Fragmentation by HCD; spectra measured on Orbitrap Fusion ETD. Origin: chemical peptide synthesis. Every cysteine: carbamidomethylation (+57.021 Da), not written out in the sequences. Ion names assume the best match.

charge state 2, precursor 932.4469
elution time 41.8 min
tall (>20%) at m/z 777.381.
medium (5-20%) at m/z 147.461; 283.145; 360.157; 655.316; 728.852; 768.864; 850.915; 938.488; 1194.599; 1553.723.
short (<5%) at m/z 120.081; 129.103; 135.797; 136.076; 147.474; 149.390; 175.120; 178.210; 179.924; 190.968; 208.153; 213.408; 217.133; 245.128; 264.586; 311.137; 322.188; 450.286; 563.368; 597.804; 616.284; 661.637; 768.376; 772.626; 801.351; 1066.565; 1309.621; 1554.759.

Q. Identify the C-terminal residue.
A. That is arginine (R).

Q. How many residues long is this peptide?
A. Length: 14 residues.

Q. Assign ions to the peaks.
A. 175.120 [y1 +R], 322.188 [y2 +F], 450.286 [y3 +K], 563.368 [y4 +L], 938.488 [y7 +NCT], 1066.565 [y8 +Q], 1194.599 [y9 +Q], 597.804 [y9^2], 1309.621 [y10 +D], 655.316 [y10^2], 728.852 [y11^2 +F], 1553.723 [y12 +P], 777.381 [y12^2], 850.915 [y13^2 +F], 311.137 [b2 +YF], 768.376 [y12-H2O^2], 768.864 [y12-NH3^2], 283.145 [a2], 217.133 [int FP-CO], 245.128 [int FP], 360.157 [int PFD], 120.081 [F immonium], 136.076 [Y immonium]

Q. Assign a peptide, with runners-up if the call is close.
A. YFPFDQQNCTLKFR - 0.99

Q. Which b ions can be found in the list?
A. b2.